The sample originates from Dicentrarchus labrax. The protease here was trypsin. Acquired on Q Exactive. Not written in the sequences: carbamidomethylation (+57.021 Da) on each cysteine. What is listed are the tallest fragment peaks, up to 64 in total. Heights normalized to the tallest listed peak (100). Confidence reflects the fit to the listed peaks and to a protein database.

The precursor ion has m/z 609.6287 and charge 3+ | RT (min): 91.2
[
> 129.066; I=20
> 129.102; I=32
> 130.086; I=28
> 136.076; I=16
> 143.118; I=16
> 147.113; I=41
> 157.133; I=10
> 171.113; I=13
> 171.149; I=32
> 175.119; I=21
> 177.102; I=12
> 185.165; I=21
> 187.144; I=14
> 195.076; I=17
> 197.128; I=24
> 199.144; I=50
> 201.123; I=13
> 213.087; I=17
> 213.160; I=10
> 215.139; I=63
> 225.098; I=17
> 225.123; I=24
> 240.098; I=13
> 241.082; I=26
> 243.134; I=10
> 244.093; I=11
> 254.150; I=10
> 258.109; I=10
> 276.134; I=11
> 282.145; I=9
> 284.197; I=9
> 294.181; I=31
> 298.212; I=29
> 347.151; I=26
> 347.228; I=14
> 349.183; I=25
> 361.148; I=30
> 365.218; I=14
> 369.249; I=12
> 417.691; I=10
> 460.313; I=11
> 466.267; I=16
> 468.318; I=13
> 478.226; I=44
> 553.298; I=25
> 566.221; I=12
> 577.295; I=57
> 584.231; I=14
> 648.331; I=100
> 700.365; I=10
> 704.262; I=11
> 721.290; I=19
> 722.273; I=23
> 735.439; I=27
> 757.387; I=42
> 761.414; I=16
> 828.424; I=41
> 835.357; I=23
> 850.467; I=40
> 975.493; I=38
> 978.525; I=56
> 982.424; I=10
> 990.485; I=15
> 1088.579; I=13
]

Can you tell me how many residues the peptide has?
Number of residues: 16.

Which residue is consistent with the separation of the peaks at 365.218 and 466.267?
The two peaks differ by 101.049; this matches threonine (T), residue mass 101.048.

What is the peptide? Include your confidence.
{"QEEQSHLFAGFSTAFK": "99%"}

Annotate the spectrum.
129.066 is internal AG, 129.102 is y1-18, 130.086 is y1-17, 147.113 is y1, 225.098 is internal SH, 225.123 is y4-17(2+), 240.098 is b2-18, 241.082 is b2-17, 258.109 is b2, 276.134 is internal FAG, 294.181 is y2, 361.148 is b6-18(2+), 365.218 is y3, 417.691 is b7-18(2+), 466.267 is y4, 553.298 is y5, 584.231 is b5-18, 648.331 is y12-17(2+), 700.365 is y6, 721.290 is b6-18, 722.273 is b6-17, 757.387 is y7, 828.424 is y8, 835.357 is b7-17, 975.493 is y9, 982.424 is b8-17, 1088.579 is y10

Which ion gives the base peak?
You are looking at y12-17(2+) at m/z 648.331, which corresponds to the last 12 residues (SHLFAGFSTAFK), charge 2+ after loss of ammonia.

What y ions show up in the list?
y1, y2, y3, y4, y5, y6, y7, y8, y9 and y10.